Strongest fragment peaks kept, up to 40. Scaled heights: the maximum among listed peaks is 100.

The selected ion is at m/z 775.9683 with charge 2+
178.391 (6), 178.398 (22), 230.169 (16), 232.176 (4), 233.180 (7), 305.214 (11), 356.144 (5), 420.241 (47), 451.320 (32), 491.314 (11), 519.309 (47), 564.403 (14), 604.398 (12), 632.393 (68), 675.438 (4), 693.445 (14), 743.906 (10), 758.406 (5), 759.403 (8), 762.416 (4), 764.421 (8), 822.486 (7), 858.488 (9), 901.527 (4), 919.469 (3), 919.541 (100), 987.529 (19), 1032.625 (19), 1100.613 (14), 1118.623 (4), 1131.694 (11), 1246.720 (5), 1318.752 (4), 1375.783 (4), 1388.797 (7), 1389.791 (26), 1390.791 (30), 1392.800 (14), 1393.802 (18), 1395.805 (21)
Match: (+304.21)-DVLPEELK(+304.21)
P(correct): 99%
Mods: a TMTpro tag on the N-terminus and a TMTpro tag on K8; Monoisotopic mass: 1549.9213 Da; Precursor error: +0.5 ppm; Intensity explained: 66%; Bond coverage: 7 of 7; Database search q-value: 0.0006; Protein: Threonine synthase (THR4, P16120); Position in protein: 474-481; Order taken from the database: none
Assignments: 305.214: cleaved tag; 356.144: PEE internal; 420.241: b1; 451.320: y1; 491.314: a2; 519.309: b2; 564.403: y2; 604.398: a3; 632.393: b3; 675.438: y3-H2O; 693.445: y3; 822.486: y4; 858.488: b5; 901.527: y5-H2O; 919.541: y5; 987.529: b6; 1032.625: y6; 1100.613: b7; 1131.694: y7

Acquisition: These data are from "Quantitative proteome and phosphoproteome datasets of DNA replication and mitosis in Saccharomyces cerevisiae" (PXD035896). Sample: Saccharomyces cerevisiae. Digestion protease: trypsin. Dissociation method: HCD.